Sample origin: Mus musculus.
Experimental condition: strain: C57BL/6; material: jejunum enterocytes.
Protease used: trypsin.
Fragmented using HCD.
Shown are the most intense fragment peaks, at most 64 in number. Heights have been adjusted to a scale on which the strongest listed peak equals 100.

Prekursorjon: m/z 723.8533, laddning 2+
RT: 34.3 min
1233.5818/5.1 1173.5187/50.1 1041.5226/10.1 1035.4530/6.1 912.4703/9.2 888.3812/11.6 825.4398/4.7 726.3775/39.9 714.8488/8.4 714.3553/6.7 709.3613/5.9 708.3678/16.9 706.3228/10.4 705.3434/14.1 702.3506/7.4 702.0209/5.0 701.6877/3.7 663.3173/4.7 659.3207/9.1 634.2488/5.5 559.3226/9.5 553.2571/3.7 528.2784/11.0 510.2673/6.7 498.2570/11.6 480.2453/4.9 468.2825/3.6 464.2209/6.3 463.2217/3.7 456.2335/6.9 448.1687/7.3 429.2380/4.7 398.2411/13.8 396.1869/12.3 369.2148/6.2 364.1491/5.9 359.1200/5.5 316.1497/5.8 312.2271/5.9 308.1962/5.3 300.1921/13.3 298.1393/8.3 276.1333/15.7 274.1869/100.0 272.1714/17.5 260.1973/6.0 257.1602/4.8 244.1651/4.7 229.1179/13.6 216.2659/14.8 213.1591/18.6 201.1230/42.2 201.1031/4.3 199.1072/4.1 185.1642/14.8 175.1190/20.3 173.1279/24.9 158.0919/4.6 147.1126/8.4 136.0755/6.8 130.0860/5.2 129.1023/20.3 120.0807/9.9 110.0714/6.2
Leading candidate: IVEC[Carbamidomethyl]RDDGIDVR - 90%
Modified residues: carbamidomethylation on C4; Chemical formula: C58H99N19O22S; Monoisotopic mass: 1445.6933 Da; Error: -0.8 ppm; Species: Mus musculus; Neutral mass: 1445.692 Da; Residues whose order the peaks leave open: I1-V2, C4-D7, G8-D10
Explained peaks: 158.09 y1-NH3, 175.12 y1, 185.16 a2, 213.16 b2, 257.16 y2-NH3, 274.19 y2, 553.26 y9²⁺, 559.32 y5, 714.85 parent-H2O²⁺, 888.38 b7, 1173.52 b10
Likely interfering peptide: VLVVEQDHTYSR (2+), giving 312.23 b3, 663.32 y5, 1035.45 y8, 1233.58 y10